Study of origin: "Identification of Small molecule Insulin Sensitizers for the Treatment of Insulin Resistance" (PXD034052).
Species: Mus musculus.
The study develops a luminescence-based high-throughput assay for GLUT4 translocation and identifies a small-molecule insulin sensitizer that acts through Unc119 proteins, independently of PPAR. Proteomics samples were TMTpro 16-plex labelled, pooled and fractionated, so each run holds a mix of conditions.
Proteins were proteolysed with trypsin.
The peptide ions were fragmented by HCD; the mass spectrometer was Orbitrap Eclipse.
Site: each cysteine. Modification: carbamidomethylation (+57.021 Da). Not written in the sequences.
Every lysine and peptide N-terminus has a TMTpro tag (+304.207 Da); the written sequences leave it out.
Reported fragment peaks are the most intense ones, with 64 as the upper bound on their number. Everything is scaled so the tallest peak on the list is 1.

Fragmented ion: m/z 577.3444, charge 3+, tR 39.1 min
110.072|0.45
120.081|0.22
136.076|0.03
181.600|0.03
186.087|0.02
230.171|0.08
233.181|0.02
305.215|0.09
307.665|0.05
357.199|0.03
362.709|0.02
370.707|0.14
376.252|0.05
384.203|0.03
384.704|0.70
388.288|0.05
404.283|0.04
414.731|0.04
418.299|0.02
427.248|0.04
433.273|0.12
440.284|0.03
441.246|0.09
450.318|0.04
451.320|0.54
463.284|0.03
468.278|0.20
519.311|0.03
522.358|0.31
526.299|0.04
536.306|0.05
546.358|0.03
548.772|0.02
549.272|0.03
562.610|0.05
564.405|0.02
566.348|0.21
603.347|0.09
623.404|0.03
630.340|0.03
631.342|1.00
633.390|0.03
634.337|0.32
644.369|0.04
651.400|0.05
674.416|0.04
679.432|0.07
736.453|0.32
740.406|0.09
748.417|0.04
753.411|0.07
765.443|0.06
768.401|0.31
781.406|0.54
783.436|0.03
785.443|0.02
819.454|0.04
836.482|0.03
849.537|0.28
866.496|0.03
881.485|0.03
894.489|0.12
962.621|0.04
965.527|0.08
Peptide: YYHILGIDK, very high
Modifications: only the fixed ones
Calculated monoisotopic mass: 1729.0060 Da
Precursor error: +3.1 ppm
Cleavages seen: 8 of 8
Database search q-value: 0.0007
Residues the ladder does not order: none
Fragment matches: 110.072 (Imm-H); 136.076 (Imm-Y); 305.215 (tag ion); 384.704 (b3++); 440.284 (a1); 441.246 (b4++); 451.320 (y1); 468.278 (b1); 526.299 (b6++); 566.348 (y2); 603.347 (a2); 631.342 (b2); 679.432 (y3); 736.453 (y4); 740.406 (a3); 768.401 (b3); 849.537 (y5); 881.485 (b4); 962.621 (y6)